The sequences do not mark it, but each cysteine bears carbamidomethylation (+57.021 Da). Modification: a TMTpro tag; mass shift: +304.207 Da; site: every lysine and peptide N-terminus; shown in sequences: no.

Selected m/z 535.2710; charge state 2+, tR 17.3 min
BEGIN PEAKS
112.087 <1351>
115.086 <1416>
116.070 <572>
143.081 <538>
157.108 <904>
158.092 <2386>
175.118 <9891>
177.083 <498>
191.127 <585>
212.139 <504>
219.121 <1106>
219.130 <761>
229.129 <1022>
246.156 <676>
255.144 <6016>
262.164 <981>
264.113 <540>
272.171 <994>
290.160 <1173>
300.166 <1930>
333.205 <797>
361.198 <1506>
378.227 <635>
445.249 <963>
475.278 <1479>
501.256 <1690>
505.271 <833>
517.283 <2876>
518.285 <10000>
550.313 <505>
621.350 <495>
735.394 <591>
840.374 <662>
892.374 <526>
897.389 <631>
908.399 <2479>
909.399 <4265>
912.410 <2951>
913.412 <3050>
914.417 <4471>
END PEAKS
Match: GSTAGGCR [98%]
Modified residues: only the fixed ones; Molecular formula: C35[13C]7H73N13[15N]2O15S; Monoisotopic mass: 1068.5307 Da; Observed mass: 1068.527 Da
Labelled peaks:
BEGIN PEAKS
112.087 <1351> "imm. R-NH3"
115.086 <1416> "unassigned"
116.070 <572> "unassigned"
143.081 <538> "unassigned"
157.108 <904> "y(1)-H2O"
158.092 <2386> "y(1)-NH3"
175.118 <9891> "y(1)"
177.083 <498> "unassigned"
191.127 <585> "unassigned"
212.139 <504> "unassigned"
219.121 <1106> "unassigned"
219.130 <761> "unassigned"
229.129 <1022> "unassigned"
246.156 <676> "unassigned"
255.144 <6016> "unassigned"
262.164 <981> "unassigned"
264.113 <540> "unassigned"
272.171 <994> "unassigned"
290.160 <1173> "unassigned"
300.166 <1930> "unassigned"
333.205 <797> "unassigned"
361.198 <1506> "unassigned"
378.227 <635> "unassigned"
445.249 <963> "unassigned"
475.278 <1479> "unassigned"
501.256 <1690> "unassigned"
505.271 <833> "unassigned"
517.283 <2876> "unassigned"
518.285 <10000> "unassigned"
550.313 <505> "b(3)"
621.350 <495> "b(4)"
735.394 <591> "b(6)"
840.374 <662> "unassigned"
892.374 <526> "unassigned"
897.389 <631> "unassigned"
908.399 <2479> "unassigned"
909.399 <4265> "unassigned"
912.410 <2951> "unassigned"
913.412 <3050> "unassigned"
914.417 <4471> "unassigned"
END PEAKS

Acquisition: Sample: Homo sapiens. Proteins were proteolysed with trypsin. Measured on Orbitrap Exploris 480 (HCD).